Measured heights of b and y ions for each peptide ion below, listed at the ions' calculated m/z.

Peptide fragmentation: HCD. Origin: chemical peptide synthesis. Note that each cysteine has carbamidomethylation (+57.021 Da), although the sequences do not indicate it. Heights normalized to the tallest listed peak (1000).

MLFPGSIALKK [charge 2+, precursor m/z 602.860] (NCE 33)
m/z 147.11 (110) (y1)
m/z 245.13 (650) (b2)
m/z 275.21 (60) (y2)
m/z 388.29 (50) (y3)
m/z 392.20 (90) (b3)
m/z 407.26 (470) (y8++)
m/z 459.33 (60) (y4)
m/z 480.80 (220) (y9++)
m/z 572.41 (30) (y5)
m/z 659.45 (40) (y6)
m/z 716.47 (180) (y7)
m/z 813.52 (1000) (y8)
m/z 960.59 (270) (y9)
m/z 1073.67 (40) (y10)

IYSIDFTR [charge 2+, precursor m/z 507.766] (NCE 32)
m/z 277.15 (120) (b2)
m/z 364.19 (40) (b3)
m/z 423.24 (460) (y3)
m/z 538.26 (130) (y4)
m/z 651.35 (90) (y5)
m/z 738.38 (1000) (y6)
m/z 901.44 (340) (y7)

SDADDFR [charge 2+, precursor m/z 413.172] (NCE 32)
m/z 175.12 (160) (y1)
m/z 203.07 (300) (b2)
m/z 322.19 (1000) (y2)
m/z 437.21 (230) (y3)
m/z 552.24 (220) (y4)
m/z 623.28 (470) (y5)
m/z 738.31 (130) (y6)

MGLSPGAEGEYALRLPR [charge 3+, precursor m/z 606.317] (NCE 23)
m/z 189.07 (70) (b2)
m/z 302.15 (90) (b3)
m/z 389.19 (130) (b4)
m/z 537.81 (20) (y9++)
m/z 602.33 (30) (y10++)
m/z 637.85 (20) (y11++)
m/z 666.36 (70) (y12++)
m/z 714.88 (1000) (y13++)
m/z 758.40 (370) (y14++)
m/z 814.94 (70) (y15++)
m/z 843.45 (210) (y16++)

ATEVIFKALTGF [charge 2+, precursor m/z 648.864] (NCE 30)
m/z 166.09 (439) (y1)
m/z 173.09 (408) (b2)
m/z 223.11 (551) (y2)
m/z 302.13 (827) (b3)
m/z 324.16 (286) (y3)
m/z 401.20 (704) (b4)
m/z 514.29 (173) (b5)
m/z 636.37 (418) (y6)
m/z 783.44 (1000) (y7)
m/z 860.49 (214) (b8)
m/z 896.52 (847) (y8)
m/z 973.57 (163) (b9)
m/z 995.59 (326) (y9)
m/z 1124.64 (133) (y10)

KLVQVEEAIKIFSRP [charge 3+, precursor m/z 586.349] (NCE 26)
m/z 116.07 (270) (y1)
m/z 242.19 (150) (b2)
m/z 310.18 (30) (y5++)
m/z 341.25 (110) (b3)
m/z 359.20 (60) (y3)
m/z 374.23 (190) (y6++)
m/z 430.77 (50) (y7++)
m/z 449.26 (60) (b8++)
m/z 466.29 (160) (y8++)
m/z 505.80 (40) (b9++)
m/z 506.27 (280) (y4)
m/z 530.81 (150) (y9++)
m/z 568.38 (40) (b5)
m/z 595.33 (80) (y10++)
m/z 619.36 (480) (y5)
m/z 626.39 (150) (b11++)
m/z 644.87 (160) (y11++)
m/z 697.42 (50) (b6)
m/z 708.90 (340) (y12++)
m/z 747.45 (220) (y6)
m/z 758.43 (1000) (y13++)
m/z 814.97 (720) (y14++)
m/z 826.47 (110) (b7)
m/z 860.54 (40) (y7)
m/z 897.50 (200) (b8)
m/z 1010.59 (250) (b9)